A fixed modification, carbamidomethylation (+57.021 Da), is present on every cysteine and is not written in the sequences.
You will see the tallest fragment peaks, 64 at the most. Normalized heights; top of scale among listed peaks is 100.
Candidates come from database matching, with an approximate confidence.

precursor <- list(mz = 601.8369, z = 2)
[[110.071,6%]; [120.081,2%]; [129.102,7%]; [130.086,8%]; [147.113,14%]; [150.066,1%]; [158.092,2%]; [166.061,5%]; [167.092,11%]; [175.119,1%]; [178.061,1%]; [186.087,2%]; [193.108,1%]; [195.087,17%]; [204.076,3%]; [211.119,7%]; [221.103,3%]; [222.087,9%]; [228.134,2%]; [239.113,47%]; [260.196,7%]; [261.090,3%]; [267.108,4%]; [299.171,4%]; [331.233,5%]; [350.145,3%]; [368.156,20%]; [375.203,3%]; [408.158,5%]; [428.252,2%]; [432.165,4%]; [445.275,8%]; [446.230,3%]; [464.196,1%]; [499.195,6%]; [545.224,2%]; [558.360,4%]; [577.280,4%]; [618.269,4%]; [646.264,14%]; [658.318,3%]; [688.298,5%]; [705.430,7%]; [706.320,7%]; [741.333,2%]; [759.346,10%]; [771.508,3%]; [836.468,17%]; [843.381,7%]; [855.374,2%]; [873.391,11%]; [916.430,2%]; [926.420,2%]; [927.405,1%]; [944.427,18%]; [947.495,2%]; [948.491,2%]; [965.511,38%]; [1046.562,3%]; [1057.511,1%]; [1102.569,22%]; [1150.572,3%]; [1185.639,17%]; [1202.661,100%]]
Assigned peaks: y(1) +R = 175.119 | y(7) = 771.508 | y(9) +CD = 1046.562 | b(3) +RCD = 432.165 | y(1)-NH3 = 158.092 | parent = 1202.661
Putative IDs:
- RCDIIIISGR, probability 0.90
Matched intensity: 21%
Backbone bonds with an ion: 3 of 9
Order taken from the database: C2-D3, I4-G9

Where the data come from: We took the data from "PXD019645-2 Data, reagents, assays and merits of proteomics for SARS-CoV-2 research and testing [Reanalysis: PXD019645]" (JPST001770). The enzyme used for digestion was trypsin. These spectra were measured on Orbitrap Fusion Lumos.